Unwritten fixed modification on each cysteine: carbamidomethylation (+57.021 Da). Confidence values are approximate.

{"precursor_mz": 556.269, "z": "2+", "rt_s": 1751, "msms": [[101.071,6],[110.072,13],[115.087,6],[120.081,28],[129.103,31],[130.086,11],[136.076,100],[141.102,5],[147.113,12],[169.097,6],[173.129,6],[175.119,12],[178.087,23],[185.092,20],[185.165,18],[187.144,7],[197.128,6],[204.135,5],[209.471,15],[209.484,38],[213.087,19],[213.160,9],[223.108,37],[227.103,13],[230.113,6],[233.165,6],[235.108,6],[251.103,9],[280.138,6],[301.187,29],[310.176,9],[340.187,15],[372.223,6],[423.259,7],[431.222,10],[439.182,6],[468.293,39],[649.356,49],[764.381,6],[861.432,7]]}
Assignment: YSPDPELYK, almost certain, 99%
Modifications: none
Chemical formula: C52H74N10O17
Matched intensity: 47%
Cleavages seen: 6 of 8
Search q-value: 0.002
Residues the ladder does not order: Y1-S2, P5-E6
Peak labels: 147.113 is y1+, 310.176 is y2+, 423.259 is y3+, 649.356 is y5+, 764.381 is y6+, 861.432 is y7+, 431.222 is y7++, 251.103 is b2+, 129.103 is y1-H2O+, 130.086 is y1-NH3+, 223.108 is a2+, 340.187 is internal-PEL, 439.182 is internal-PDPE, 136.076 is immonium Y

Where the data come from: The sample was sourced from Macrostomum lignano. The protease used was trypsin. MS instrument: Q Exactive | fragmentation: HCD.